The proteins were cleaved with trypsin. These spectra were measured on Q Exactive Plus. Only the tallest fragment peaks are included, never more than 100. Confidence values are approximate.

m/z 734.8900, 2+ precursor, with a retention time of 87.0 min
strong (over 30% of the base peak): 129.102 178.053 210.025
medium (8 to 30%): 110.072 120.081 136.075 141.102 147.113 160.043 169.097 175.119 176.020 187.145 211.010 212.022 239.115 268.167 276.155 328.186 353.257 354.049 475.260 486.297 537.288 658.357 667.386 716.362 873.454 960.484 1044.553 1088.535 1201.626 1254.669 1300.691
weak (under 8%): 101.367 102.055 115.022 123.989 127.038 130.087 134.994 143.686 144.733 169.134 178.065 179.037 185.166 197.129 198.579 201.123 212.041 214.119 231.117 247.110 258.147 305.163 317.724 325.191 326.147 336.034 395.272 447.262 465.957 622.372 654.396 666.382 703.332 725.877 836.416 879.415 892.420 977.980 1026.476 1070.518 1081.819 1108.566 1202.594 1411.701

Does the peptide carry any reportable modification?
None.

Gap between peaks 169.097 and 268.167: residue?
Gap 99.070: valine (V), residue mass 99.068.

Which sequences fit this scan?
1. APVLQSSQPWVEK: 0.99

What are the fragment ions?
147.11: y1, 276.16: y2, 658.36: y5, 873.45: y7, 960.48: y8, 1088.54: y9, 1201.63: y10, 1300.69: y11, 169.10: b2, 268.17: b3, 129.10: y1-18, 130.09: y1-17, 258.15: y2-18, 1070.52: y9-18, 141.10: a2, 102.06: E immonium

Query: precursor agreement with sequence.
m/z (calc) = 734.8934; error = -4.6 ppm.

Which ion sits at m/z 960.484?
m/z 960.484: y8, the last 8 residues (SSQPWVEK), charge 1+.

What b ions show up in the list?
b2 and b3.

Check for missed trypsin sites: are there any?
None were missed.